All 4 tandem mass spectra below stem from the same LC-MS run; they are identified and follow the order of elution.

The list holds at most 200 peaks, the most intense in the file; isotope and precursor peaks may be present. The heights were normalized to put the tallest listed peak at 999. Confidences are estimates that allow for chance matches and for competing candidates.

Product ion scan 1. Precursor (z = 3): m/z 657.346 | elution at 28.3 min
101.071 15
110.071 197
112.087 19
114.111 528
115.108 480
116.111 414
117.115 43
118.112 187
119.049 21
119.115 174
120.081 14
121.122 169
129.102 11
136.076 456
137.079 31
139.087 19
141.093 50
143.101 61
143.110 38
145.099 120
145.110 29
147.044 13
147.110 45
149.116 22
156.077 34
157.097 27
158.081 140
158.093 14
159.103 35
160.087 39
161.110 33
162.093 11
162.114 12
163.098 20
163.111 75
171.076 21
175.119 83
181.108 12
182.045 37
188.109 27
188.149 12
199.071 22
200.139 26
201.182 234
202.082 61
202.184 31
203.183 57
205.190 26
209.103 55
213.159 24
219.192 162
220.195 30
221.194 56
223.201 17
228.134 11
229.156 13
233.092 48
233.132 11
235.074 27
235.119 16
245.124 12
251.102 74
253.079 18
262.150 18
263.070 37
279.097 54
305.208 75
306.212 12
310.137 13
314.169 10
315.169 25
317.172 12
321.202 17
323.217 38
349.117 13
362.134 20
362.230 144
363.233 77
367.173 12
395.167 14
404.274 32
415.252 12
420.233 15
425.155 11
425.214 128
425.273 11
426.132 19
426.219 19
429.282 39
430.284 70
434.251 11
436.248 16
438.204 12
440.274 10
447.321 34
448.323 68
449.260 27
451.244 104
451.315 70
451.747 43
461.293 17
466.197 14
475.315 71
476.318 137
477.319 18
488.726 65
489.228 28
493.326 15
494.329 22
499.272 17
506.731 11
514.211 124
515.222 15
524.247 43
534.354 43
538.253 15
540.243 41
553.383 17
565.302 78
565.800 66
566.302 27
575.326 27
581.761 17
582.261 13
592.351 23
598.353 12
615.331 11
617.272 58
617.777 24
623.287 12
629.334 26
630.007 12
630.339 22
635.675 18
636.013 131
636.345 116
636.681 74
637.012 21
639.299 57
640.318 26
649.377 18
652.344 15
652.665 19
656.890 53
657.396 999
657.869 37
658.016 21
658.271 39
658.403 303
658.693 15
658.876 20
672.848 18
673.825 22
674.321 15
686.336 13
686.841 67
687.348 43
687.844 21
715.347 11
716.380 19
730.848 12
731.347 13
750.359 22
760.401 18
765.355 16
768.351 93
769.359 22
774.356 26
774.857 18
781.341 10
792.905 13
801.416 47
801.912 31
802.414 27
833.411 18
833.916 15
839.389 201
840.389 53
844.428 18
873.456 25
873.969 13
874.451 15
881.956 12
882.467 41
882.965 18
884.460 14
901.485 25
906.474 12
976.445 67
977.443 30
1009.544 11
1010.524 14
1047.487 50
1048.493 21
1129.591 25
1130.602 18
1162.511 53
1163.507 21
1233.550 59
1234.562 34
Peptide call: [+304.2054]-MRPPDIDQDM[+15.9949]K[+304.2054], probability 90%
Elemental formula: C69[13C]14H140N22[15N]2O26S2 | Residues the ladder does not order: P3-D5, I6-D7
Matched peaks:
m/z 101.071: Imm-Q
m/z 112.087: Imm-R-17
m/z 114.111: reporter ion
m/z 115.108: reporter ion
m/z 116.111: reporter ion
m/z 117.115: reporter ion
m/z 118.112: reporter ion
m/z 119.115: reporter ion
m/z 121.122: reporter ion
m/z 436.248: b1
m/z 451.244: b5(2+)
m/z 451.315: y1
m/z 451.747: b5(2+) isotope
m/z 499.272: b6-17(2+)
m/z 534.354: y2-64
m/z 565.302: b7(2+)
m/z 565.800: b7(2+) isotope
m/z 566.302: b7(2+) 2nd isotope
m/z 575.326: b2-17
m/z 592.351: b2
m/z 598.353: y2
m/z 629.334: b8(2+)
m/z 636.013: p-64(3+)
m/z 636.345: p-64(3+) isotope
m/z 636.681: p-64(3+) 2nd isotope
m/z 637.012: p-64(3+) 3rd isotope
m/z 649.377: y3-64
m/z 686.841: b9(2+)
m/z 687.348: b9(2+) isotope
m/z 687.844: b9(2+) 2nd isotope
m/z 884.460: b5-17
m/z 901.485: b5
m/z 1129.591: b7
m/z 1130.602: b7 isotope

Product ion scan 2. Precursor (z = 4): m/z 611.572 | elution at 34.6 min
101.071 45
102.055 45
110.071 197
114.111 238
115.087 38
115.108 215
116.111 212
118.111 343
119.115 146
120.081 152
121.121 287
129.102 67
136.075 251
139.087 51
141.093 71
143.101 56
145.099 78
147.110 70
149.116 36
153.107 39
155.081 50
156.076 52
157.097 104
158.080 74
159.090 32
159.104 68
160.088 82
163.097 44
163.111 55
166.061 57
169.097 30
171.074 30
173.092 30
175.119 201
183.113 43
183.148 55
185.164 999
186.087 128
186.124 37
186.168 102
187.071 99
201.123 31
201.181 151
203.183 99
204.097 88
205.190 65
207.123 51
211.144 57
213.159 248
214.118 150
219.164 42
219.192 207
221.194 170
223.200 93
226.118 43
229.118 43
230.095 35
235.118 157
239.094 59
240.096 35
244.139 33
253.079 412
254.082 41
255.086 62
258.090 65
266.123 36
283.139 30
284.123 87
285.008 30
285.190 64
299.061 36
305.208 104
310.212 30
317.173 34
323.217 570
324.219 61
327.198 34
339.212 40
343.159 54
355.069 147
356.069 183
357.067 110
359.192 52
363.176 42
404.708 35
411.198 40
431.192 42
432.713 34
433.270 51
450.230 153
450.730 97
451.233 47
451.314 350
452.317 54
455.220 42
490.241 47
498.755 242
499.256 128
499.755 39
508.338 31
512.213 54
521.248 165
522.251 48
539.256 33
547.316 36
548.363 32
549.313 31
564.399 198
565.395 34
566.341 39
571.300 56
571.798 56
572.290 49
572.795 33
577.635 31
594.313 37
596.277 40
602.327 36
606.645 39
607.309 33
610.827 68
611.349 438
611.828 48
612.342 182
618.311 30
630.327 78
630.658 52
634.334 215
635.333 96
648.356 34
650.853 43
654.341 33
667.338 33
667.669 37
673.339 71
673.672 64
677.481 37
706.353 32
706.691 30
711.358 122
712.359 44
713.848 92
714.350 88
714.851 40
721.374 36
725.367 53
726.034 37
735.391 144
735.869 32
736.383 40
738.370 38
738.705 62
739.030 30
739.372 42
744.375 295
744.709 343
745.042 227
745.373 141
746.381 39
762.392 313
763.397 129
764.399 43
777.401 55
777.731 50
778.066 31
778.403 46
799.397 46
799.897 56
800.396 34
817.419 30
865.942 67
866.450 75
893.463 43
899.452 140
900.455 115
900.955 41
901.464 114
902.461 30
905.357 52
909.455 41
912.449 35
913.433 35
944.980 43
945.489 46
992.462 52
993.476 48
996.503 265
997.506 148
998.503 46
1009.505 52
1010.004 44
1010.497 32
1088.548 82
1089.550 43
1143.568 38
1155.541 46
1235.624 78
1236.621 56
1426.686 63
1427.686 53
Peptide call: [+304.2054]-IVGGVEASPGEFPHQISMQR, probability 90%
Elemental formula: C100[13C]7H171N30[15N]O32S | Residues the ladder does not order: I1-S8, P9-E11, S17-Q19
Matched peaks:
m/z 101.071: Imm-Q
m/z 102.055: Imm-E
m/z 110.071: Imm-H
m/z 114.111: reporter ion
m/z 115.108: reporter ion
m/z 116.111: reporter ion
m/z 118.111: reporter ion
m/z 119.115: reporter ion
m/z 121.121: reporter ion
m/z 175.119: y1
m/z 214.118: internal-VGG
m/z 284.123: internal-PGE
m/z 343.159: internal-GGVE
m/z 363.176: internal-PHQ
m/z 431.192: internal-PGEF
m/z 450.230: y7(2+)
m/z 450.730: y7(2+) isotope
m/z 451.233: y7(2+) 2nd isotope
m/z 490.241: y8-17(2+)
m/z 498.755: y8(2+)
m/z 499.256: y8(2+) isotope
m/z 499.755: y8(2+) 2nd isotope
m/z 521.248: y4
m/z 522.251: y4 isotope
m/z 572.290: y9(2+)
m/z 572.795: y9(2+) isotope
m/z 634.334: y5
m/z 635.333: y5 isotope
m/z 713.848: y12(2+)
m/z 714.350: y12(2+) isotope
m/z 714.851: y12(2+) 2nd isotope
m/z 744.375: y6-18
m/z 745.373: y6-18 isotope
m/z 746.381: y6-18 2nd isotope
m/z 762.392: y6
m/z 763.397: y6 isotope
m/z 764.399: y6 2nd isotope
m/z 899.452: y7
m/z 900.455: y7 isotope
m/z 901.464: y7 2nd isotope
m/z 902.461: y7 3rd isotope
m/z 996.503: y8
m/z 997.506: y8 isotope
m/z 998.503: y8 2nd isotope
m/z 1143.568: y9
m/z 1426.686: y12
m/z 1427.686: y12 isotope

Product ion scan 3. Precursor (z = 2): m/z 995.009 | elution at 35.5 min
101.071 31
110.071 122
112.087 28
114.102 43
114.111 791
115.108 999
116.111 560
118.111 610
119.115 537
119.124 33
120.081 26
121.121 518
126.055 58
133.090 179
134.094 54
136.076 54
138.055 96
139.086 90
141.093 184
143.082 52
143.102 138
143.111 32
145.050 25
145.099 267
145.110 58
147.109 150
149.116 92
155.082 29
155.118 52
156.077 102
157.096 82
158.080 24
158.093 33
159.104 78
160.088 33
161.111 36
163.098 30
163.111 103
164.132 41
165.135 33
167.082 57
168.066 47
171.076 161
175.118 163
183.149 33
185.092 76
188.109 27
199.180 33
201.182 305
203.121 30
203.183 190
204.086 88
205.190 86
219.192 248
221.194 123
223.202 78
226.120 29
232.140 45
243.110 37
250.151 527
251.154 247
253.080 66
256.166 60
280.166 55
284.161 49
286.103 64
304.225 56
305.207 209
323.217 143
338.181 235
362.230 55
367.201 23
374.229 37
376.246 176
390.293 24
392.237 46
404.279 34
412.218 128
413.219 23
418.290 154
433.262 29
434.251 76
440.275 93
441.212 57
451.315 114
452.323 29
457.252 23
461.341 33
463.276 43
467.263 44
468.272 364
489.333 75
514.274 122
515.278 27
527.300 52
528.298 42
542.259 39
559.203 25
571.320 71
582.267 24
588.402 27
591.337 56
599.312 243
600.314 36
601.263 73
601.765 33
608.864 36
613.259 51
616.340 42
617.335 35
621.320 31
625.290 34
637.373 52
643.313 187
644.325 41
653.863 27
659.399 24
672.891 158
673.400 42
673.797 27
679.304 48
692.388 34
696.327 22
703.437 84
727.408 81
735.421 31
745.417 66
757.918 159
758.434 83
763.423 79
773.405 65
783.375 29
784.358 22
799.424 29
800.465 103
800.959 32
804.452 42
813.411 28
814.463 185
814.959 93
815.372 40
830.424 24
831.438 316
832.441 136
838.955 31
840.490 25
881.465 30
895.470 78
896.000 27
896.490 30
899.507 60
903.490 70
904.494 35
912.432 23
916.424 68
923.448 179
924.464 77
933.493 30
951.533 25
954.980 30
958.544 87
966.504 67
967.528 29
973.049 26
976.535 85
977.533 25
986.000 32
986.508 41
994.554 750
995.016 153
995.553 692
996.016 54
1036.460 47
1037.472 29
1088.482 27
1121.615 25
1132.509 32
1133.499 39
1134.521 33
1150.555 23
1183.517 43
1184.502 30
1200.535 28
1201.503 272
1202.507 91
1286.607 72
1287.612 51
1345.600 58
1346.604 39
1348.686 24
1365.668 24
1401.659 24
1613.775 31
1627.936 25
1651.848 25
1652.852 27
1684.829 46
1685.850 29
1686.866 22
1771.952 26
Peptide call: [+304.2054]-AIVDHLGYHPEDYR, probability 90%
Elemental formula: C83[13C]7H133N24[15N]O26 | Residues the ladder does not order: G7-H9, P10-D12
Matched peaks:
m/z 110.071: Imm-H
m/z 112.087: Imm-R-17
m/z 114.102: reporter ion
m/z 114.111: reporter ion
m/z 115.108: reporter ion
m/z 116.111: reporter ion
m/z 118.111: reporter ion
m/z 119.115: reporter ion
m/z 121.121: reporter ion
m/z 136.076: Imm-Y
m/z 158.093: y1-17
m/z 175.118: y1
m/z 338.181: y2
m/z 376.246: b1
m/z 461.341: a2
m/z 489.333: b2
m/z 588.402: b3
m/z 679.304: y5
m/z 703.437: b4
m/z 840.490: b5
m/z 986.000: p-18(2+)
m/z 986.508: p-18(2+) isotope
m/z 995.016: p(2+)
m/z 1036.460: y8
m/z 1037.472: y8 isotope
m/z 1132.509: y9-17
m/z 1286.607: y10
m/z 1287.612: y10 isotope
m/z 1613.775: y13
m/z 1651.848: b12
m/z 1652.852: b12 isotope

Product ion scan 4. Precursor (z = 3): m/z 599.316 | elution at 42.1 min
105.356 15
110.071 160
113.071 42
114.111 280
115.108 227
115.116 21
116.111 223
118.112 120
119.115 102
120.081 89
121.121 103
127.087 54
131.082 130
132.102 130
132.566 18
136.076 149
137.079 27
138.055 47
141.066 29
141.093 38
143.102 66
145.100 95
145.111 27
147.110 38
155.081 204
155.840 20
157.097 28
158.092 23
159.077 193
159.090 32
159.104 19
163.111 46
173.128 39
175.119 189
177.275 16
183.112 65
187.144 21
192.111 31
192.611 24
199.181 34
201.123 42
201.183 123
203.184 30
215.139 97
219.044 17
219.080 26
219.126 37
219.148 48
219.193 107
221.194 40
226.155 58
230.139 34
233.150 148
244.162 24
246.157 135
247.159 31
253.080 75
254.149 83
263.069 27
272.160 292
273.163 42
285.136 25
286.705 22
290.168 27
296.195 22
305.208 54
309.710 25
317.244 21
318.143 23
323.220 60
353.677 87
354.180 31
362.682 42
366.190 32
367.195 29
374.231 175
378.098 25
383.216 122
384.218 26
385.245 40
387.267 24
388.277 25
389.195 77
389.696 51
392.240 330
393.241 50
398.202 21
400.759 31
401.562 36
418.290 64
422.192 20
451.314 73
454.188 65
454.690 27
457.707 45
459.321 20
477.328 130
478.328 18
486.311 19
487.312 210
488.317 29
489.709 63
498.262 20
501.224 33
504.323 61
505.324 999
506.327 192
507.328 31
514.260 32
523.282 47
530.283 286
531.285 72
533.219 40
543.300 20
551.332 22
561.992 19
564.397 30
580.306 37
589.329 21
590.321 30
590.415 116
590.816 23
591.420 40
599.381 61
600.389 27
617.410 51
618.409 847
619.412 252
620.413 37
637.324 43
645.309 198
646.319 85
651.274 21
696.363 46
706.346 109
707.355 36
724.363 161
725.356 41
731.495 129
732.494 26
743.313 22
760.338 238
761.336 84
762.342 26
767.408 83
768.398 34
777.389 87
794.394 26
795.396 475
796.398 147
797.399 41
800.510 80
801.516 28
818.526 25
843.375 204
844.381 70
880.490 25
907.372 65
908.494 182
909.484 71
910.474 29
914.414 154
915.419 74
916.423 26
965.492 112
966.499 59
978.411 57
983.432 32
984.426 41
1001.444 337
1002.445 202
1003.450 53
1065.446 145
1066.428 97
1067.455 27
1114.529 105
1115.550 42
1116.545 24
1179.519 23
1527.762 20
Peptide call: [+304.2054]-SLIISAM[+15.9949]DDFHAR, probability 99%
Elemental formula: C71[13C]7H126N21[15N]O24S | Residues the ladder does not order: none
Matched peaks:
m/z 110.071: Imm-H
m/z 114.111: reporter ion
m/z 115.108: reporter ion
m/z 115.116: reporter ion
m/z 116.111: reporter ion
m/z 118.112: reporter ion
m/z 119.115: reporter ion
m/z 121.121: reporter ion
m/z 131.082: internal-SA-28
m/z 141.066: internal-SA-18
m/z 158.092: y1-17
m/z 159.077: internal-SA
m/z 173.128: internal-IS-28
m/z 175.119: y1
m/z 183.112: internal-IS-18
m/z 192.111: y3(2+)
m/z 201.123: internal-IS
m/z 219.080: internal-AM[+15.9949]
m/z 246.157: y2
m/z 247.159: y2 isotope
m/z 254.149: internal-ISA-18
m/z 263.069: internal-M[+15.9949]D
m/z 272.160: internal-ISA
m/z 273.163: internal-ISA isotope
m/z 285.136: internal-FH
m/z 366.190: y3-17
m/z 378.098: internal-M[+15.9949]DD
m/z 383.216: y3
m/z 384.218: y3 isotope
m/z 385.245: internal-IISA
m/z 392.240: b1
m/z 393.241: b1 isotope
m/z 422.192: y7-64(2+)
m/z 454.188: y7(2+)
m/z 454.690: y7(2+) isotope
m/z 457.707: y8-64(2+)
m/z 477.328: a2
m/z 478.328: a2 isotope
m/z 487.312: b2-18
m/z 488.317: b2-18 isotope
m/z 489.709: y8(2+)
m/z 501.224: y9-64(2+)
m/z 505.324: b2
m/z 506.327: b2 isotope
m/z 507.328: b2 2nd isotope
m/z 530.283: y4
m/z 531.285: y4 isotope
m/z 533.219: y9(2+)
m/z 590.415: a3
m/z 591.420: a3 isotope
m/z 618.409: b3
m/z 619.412: b3 isotope
m/z 620.413: b3 2nd isotope
m/z 645.309: y5
m/z 731.495: b4
m/z 732.494: b4 isotope
m/z 743.313: y6-17
m/z 760.338: y6
m/z 761.336: y6 isotope
m/z 762.342: y6 2nd isotope
m/z 800.510: b5-18
m/z 801.516: b5-18 isotope
m/z 818.526: b5
m/z 843.375: y7-64
m/z 844.381: y7-64 isotope
m/z 907.372: y7
m/z 914.414: y8-64
m/z 915.419: y8-64 isotope
m/z 916.423: y8-64 2nd isotope
m/z 978.411: y8
m/z 1001.444: y9-64
m/z 1002.445: y9-64 isotope
m/z 1003.450: y9-64 2nd isotope
m/z 1065.446: y9
m/z 1114.529: y10-64

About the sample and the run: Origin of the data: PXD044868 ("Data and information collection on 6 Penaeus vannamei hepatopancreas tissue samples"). The sample was obtained from Penaeus vannamei. Sample details: material: hepatopancreas; treatment: white spot syndrome virus infection; time: 12 h post infection. Digest: trypsin. The measurements were made on Q Exactive HF.